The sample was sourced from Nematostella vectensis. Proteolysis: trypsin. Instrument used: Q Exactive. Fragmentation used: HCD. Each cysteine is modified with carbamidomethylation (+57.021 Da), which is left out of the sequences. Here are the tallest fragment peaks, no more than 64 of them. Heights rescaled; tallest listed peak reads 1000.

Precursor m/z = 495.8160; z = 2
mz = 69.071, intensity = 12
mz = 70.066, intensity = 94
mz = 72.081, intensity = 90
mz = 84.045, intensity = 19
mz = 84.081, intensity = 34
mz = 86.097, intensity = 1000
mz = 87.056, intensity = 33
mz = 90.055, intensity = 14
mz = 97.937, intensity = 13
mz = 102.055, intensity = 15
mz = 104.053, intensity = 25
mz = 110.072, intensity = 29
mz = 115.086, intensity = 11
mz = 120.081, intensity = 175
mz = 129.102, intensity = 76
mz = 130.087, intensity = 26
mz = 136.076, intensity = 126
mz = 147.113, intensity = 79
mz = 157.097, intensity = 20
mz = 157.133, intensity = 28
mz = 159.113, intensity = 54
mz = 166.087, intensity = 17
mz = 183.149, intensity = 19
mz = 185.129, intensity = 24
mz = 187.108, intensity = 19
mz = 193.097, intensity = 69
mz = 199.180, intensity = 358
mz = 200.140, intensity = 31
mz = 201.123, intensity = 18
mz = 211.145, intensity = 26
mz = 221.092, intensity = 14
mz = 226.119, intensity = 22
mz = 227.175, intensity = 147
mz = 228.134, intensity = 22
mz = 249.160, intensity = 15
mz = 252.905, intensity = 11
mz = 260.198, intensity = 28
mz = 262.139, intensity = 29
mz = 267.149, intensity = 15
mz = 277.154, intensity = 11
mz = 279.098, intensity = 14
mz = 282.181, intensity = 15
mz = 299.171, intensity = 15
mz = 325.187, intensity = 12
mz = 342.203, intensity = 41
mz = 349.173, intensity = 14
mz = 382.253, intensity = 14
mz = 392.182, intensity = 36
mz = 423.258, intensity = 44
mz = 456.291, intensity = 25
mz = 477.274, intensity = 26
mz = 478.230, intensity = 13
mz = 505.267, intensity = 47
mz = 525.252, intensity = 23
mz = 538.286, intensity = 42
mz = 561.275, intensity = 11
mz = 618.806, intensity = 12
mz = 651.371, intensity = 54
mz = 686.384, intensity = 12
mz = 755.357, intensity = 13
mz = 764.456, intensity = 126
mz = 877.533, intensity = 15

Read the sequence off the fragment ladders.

Precursor: m/z 495.8160; charge: 2+; neutral mass: 989.617 Da.

y ladder as read from the C-terminus, with water plus a proton (19.018) as the base:
y1 147.113: +128.095 = K
y2 260.198: +113.085 = L/I
y3 423.258: +163.060 = Y
y4 538.286: +115.028 = D
y5 651.371: +113.085 = L/I
y6 764.456: +113.085 = L/I
y7 877.533: +113.077 = L/I
What remains between the final y ion and the whole peptide (MH+)? 113.09 = L/I

Calculated mass 989.616 Da; matched peptide LLLIDYLK. The ladders do not distinguish L from I.

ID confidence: 99%
Assignments:
K-NH3 immonium 84.081
L/I immonium 86.097
y(1)-H2O 129.102
y(1)-NH3 130.087
Y immonium 136.076
y(1) 147.113
a(2) 199.180
b(2) 227.175
int. YL-CO 249.160
y(2) 260.198
int. YL 277.154
int. DY 279.098
int. LID 342.203
int. IDY 392.182
y(3) 423.258
int. LIDY 505.267
y(4) 538.286
y(5) 651.371
y(6) 764.456
y(7) 877.533